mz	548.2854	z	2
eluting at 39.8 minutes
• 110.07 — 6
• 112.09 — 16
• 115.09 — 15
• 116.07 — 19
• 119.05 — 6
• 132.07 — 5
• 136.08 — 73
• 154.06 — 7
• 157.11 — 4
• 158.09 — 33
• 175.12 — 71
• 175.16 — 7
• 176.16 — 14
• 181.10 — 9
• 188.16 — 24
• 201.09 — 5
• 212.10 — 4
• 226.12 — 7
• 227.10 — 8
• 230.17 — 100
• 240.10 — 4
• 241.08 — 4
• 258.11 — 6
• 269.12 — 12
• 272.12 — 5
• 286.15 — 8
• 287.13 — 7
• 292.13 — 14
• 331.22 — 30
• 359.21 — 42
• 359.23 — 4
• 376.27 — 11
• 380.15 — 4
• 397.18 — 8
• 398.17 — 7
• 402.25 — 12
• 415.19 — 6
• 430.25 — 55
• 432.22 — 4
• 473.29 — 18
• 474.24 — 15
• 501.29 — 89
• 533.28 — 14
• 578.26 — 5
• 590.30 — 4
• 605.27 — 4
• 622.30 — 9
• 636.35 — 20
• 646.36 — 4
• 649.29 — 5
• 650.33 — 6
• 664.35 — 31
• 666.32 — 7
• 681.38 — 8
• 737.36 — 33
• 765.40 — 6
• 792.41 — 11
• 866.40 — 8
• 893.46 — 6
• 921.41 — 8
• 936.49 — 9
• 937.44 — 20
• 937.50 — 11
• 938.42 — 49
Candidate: [TMT6plex]-EAAYQER (prob. 0.99)
Modified residues: a TMT 6/10/11-plex tag on the N-terminus
Precursor mass error: +0.3 ppm
Explained intensity: 65%
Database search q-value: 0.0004
Protein: RNA-binding protein 25 (RBM25, P49756)
Neutral mass: 1094.556 Da
Order taken from the database: none
Annotation:
* 175.12 = y1+ +R
* 432.22 = y3+ +QE
* 666.32 = y5+ +AY
* 737.36 = y6+ +A
* 359.21 = b1+ +[TMT6plex]-E
* 430.25 = b2+ +A
* 501.29 = b3+ +A
* 664.35 = b4+ +Y
* 792.41 = b5+ +Q
* 157.11 = y1-H2O+
* 158.09 = y1-NH3+
* 286.15 = y2-H2O+
* 287.13 = y2-NH3+
* 415.19 = y3-NH3+
* 578.26 = y4-NH3+
* 649.29 = y5-NH3+
* 331.22 = a1+
* 402.25 = a2+
* 473.29 = a3+
* 636.35 = a4+
* 240.10 = int. QE-H2O
* 258.11 = int. QE
* 292.13 = int. YQ
* 112.09 = immonium R-NH3
* 136.08 = immonium Y
* 230.17 = whole tag

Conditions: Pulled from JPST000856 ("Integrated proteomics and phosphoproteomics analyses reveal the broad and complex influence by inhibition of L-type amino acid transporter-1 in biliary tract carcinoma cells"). The material is from Homo sapiens. The sample: strain: KKU-213; material: biliary tract cancer cells; extract: whole proteome. The enzyme used for digestion was trypsin. The experiment used Q Exactive as its mass spectrometer.